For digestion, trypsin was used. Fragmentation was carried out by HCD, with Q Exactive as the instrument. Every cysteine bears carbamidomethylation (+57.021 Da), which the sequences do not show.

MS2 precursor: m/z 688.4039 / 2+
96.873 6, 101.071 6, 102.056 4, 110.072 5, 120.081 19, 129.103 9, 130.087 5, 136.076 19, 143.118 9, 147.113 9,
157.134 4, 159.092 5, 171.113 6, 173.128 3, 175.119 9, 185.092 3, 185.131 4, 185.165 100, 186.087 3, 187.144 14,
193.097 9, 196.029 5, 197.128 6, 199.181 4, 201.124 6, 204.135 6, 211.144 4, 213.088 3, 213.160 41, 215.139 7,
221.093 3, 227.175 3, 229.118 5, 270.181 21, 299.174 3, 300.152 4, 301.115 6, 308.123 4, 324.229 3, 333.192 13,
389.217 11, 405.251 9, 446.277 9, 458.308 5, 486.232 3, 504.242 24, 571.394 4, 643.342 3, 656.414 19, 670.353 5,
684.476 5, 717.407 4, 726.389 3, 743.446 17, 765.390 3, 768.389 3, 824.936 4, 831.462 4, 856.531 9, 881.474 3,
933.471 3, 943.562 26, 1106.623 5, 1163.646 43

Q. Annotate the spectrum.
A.
147.113 → y1
333.192 → y2
446.277 → y3
656.414 → y5
743.446 → y6
856.531 → y7
943.562 → y8
1106.623 → y9
1163.646 → y10
213.160 → b2
270.181 → b3
129.103 → y1-H2O
130.087 → y1-NH3
185.165 → a2
173.128 → SL-CO internal
185.092 → SP internal
193.097 → GY-CO internal
199.181 → LL-CO internal
201.124 → SL internal
211.144 → PL internal
221.093 → GY internal
227.175 → LL internal
308.123 → GYS internal
324.229 → PLL internal
136.076 → immonium Y
159.092 → immonium W

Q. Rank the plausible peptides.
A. LVGYSLSPLLWK
Estimated probability: 99%
Other possibilities: -

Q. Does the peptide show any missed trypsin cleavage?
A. It has none.

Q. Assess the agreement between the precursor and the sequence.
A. Calc. m/z 688.4028, error +1.5 ppm.